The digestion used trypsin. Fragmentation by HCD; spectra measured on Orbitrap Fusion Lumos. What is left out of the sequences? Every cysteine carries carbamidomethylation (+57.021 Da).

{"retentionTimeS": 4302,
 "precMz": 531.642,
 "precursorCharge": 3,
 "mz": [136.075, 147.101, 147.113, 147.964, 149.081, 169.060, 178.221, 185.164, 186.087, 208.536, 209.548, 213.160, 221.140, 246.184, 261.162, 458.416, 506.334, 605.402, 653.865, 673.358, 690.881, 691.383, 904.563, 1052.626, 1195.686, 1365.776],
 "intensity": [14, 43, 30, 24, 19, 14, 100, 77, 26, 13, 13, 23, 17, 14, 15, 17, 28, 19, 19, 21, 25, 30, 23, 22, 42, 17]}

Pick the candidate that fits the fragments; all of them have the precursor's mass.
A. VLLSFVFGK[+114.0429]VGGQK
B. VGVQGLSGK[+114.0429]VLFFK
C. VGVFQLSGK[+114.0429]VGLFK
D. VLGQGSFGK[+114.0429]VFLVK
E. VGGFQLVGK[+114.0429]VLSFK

Choice D (VLGQGSFGK[+114.0429]VFLVK). Matching b and y ions: 3 for A, 1 for B, 1 for C, 8 for D and 1 for E.

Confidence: 0.99
Ions assigned:
* 147.113 = y_1
* 185.164 = a_2
* 186.087 = GQ internal
* 213.160 = b_2
* 246.184 = y_2
* 261.162 = FL internal
* 506.334 = y_4
* 605.402 = y_5
* 653.865 = y_11-NH3++
* 690.881 = y_12++
* 691.383 = y_12++ isotope
* 904.563 = y_7
* 1195.686 = y_10